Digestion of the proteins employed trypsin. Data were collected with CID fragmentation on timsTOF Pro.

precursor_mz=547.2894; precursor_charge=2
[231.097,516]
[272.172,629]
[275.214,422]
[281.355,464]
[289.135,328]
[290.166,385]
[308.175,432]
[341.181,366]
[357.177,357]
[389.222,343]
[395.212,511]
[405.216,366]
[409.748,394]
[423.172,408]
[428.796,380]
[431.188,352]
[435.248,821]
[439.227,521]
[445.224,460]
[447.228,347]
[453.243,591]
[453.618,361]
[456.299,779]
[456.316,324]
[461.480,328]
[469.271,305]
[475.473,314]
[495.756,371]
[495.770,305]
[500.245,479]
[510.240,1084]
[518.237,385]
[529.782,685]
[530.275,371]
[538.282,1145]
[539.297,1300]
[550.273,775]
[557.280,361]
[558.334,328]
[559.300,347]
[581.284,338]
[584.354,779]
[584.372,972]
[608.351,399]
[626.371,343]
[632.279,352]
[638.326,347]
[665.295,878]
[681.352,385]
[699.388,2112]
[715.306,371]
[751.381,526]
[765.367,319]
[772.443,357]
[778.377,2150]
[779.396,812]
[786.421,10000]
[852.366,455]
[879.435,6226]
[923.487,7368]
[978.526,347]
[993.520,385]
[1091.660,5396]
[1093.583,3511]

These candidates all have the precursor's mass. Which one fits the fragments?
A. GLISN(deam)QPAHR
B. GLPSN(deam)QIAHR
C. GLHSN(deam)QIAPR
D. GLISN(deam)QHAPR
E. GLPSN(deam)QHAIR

Candidate C, GLHSN(deam)QIAPR.

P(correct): 0.99
Fragment ions: 272.17 (y2 +PR); 456.30 (y4 +IA); 584.35 (y5 +Q); 699.39 (y6 +N(deam)); 786.42 (y7 +S); 923.49 (y8 +H); 308.18 (b3 +GLH); 395.21 (b4 +S); 510.24 (b5 +N(deam)); 751.38 (b7 +QI); 453.24 (y8-H2O 2+); 290.17 (b3-H2O); 538.28 (precursor-H2O 2+); 1093.58 (precursor)